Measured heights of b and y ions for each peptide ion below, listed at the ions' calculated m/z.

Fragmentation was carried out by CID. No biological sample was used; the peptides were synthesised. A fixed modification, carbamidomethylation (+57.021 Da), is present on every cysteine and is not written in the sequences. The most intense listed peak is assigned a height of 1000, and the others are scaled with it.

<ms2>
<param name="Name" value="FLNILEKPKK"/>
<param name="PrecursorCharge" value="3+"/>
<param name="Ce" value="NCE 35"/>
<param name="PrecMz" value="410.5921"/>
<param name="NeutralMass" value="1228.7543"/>
<mzs>147.113 261.160 371.745 372.261 375.203 428.287 485.308 488.287 500.355 541.850 542.332 629.398 742.482</mzs>
<intensities>20 110 20 30 20 30 1000 20 10 230 210 20 50</intensities>
<label>"y1" "b2" "y6++" "y3" "b3" "y7++" "y8++" "b4" "y4" "y9++" "b9++" "y5" "y6"</label>
</ms2>

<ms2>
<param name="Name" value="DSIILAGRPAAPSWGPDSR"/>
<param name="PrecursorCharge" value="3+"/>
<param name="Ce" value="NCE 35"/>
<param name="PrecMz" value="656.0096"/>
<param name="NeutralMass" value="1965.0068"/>
<mzs>237.619 262.151 316.150 359.169 402.685 413.743 429.234 451.212 462.269 474.231 486.730 522.249 531.252 533.306 542.318 570.775 581.833 613.356 625.349 648.826 670.377 677.337 712.855 717.331 718.388 746.899 769.397 795.425 804.363 826.478 882.481 901.416 972.453 994.568 1065.605 1140.543</mzs>
<intensities>80 50 100 20 200 40 170 320 10 50 80 20 150 160 230 270 30 370 60 90 20 1000 760 40 90 50 760 30 40 460 30 100 20 20 120 30</intensities>
<label>"y4++" "y2" "b3" "y6++" "y7++" "b8++" "b4" "y8++" "b9++" "y4" "y9++" "y10++" "y5" "b11++" "b5" "y11++" "b12++" "b6" "b13++" "y12++" "b7" "y13++" "y14++" "y6" "b14++" "b15++" "y15++" "b16++" "y7" "b8" "y17++" "y8" "y9" "b10" "b11" "y11"</label>
</ms2>

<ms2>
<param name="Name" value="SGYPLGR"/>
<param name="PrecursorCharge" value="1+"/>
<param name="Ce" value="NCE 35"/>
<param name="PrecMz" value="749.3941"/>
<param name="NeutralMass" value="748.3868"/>
<mzs>232.140 308.124 345.224 405.177 442.277 518.261 575.282 605.341 662.362</mzs>
<intensities>60 140 60 420 1000 320 280 400 120</intensities>
<label>"y2" "b3" "y3" "b4" "y4" "b5" "b6" "y5" "y6"</label>
</ms2>

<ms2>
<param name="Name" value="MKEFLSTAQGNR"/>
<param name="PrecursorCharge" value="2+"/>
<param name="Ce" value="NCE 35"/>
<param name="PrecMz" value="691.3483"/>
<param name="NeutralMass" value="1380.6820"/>
<mzs>260.143 346.183 389.185 474.242 518.760 536.254 545.279 547.271 561.781 604.292 625.828 646.327 649.338 733.359 736.370 837.417 846.443 908.455 993.511 1036.513 1122.554 1207.578</mzs>
<intensities>111 156 178 222 89 156 222 89 44 44 178 422 511 1000 133 67 422 89 511 156 689 67</intensities>
<label>"b2" "y3" "b3" "y4" "b9++" "b4" "y5" "b10++" "y10++" "b11++" "y11++" "y6" "b5" "y7" "b6" "b7" "y8" "b8" "y9" "b9" "y10" "b11"</label>
</ms2>

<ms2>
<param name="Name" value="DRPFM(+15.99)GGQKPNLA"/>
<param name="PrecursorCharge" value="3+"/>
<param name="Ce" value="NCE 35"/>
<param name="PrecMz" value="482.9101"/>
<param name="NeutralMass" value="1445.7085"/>
<mzs>203.139 272.135 332.150 335.698 360.660 364.208 369.188 389.171 392.719 414.235 453.200 466.237 516.257 517.248 542.330 565.774 588.298 622.796 663.292 670.388 679.338 720.313 727.410 777.335 784.431 905.393</mzs>
<intensities>38 50 462 12 75 25 25 262 25 50 700 50 88 112 50 600 38 663 50 225 1000 38 12 25 137 25</intensities>
<label>"y2" "b2" "b5++" "y6++" "b6++" "y7++" "b3" "b7++" "y8++" "y4" "b8++" "y9++" "b4" "b9++" "y5" "b10++" "y11++" "b11++" "b5" "y6" "b12++" "b6" "y7" "b7" "y8" "b8"</label>
</ms2>

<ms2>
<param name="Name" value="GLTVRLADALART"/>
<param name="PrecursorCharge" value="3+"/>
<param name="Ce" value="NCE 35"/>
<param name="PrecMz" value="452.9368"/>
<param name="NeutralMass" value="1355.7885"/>
<mzs>171.113 230.648 266.166 272.160 276.167 320.711 323.680 347.204 356.229 359.198 371.229 413.743 415.740 460.288 493.791 505.803 527.330 531.325 541.322 543.325 593.849 619.372 640.414 646.352 711.451 717.389 826.478 897.515</mzs>
<intensities>93 103 52 52 72 21 93 1000 227 21 21 206 93 330 113 309 31 134 82 227 948 536 31 247 62 31 41 62</intensities>
<label>"b2" "y4++" "y5++" "b3" "y2" "b6++" "y6++" "y3" "b7++" "y7++" "b4" "b8++" "y8++" "y4" "y9++" "b10++" "b5" "y5" "b11++" "y10++" "y11++" "b12++" "b6" "y6" "b7" "y7" "b8" "b9"</label>
</ms2>

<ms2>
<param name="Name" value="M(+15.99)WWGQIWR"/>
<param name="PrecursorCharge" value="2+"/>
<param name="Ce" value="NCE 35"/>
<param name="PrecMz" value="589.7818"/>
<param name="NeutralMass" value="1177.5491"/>
<mzs>175.119 330.185 334.122 361.198 423.224 474.282 516.264 520.201 577.223 602.341 659.362 705.281 818.365 845.442 1004.445 1031.521</mzs>
<intensities>50 20 290 350 20 210 40 500 100 90 890 110 200 1000 100 40</intensities>
<label>"y1" "y5++" "b2" "y2" "y6++" "y3" "y7++" "b3" "b4" "y4" "y5" "b5" "b6" "y6" "b7" "y7"</label>
</ms2>

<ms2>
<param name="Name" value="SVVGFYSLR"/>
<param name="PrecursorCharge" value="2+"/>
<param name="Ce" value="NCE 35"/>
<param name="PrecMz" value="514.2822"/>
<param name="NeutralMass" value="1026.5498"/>
<mzs>175.119 187.108 286.176 288.203 343.198 375.235 421.232 470.766 490.266 538.298 653.329 685.367 740.361 742.388 841.457 853.445</mzs>
<intensities>70 270 190 70 80 120 1000 30 160 380 50 180 60 660 730 50</intensities>
<label>"y1" "b2" "b3" "y2" "b4" "y3" "y7++" "y8++" "b5" "y4" "b6" "y5" "b7" "y6" "y7" "b8"</label>
</ms2>

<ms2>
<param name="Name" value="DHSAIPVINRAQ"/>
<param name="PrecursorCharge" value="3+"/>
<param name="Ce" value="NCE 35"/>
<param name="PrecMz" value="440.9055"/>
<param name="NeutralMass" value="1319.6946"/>
<mzs>147.076 218.114 244.632 253.093 262.627 301.174 311.153 340.125 360.687 374.215 399.235 411.162 417.229 455.777 474.251 488.258 524.246 534.812 552.301 587.820 601.342 603.341 621.299 700.410 720.367 797.463 833.452</mzs>
<intensities>60 80 20 20 10 600 830 20 600 100 1000 70 870 20 50 860 610 20 450 560 890 60 170 70 550 20 10</intensities>
<label>"y1" "y2" "y4++" "b2" "b5++" "y5++" "b6++" "b3" "b7++" "y3" "y7++" "b4" "b8++" "y8++" "b9++" "y4" "b5" "y10++" "b10++" "b11++" "y5" "y11++" "b6" "y6" "b7" "y7" "b8"</label>
</ms2>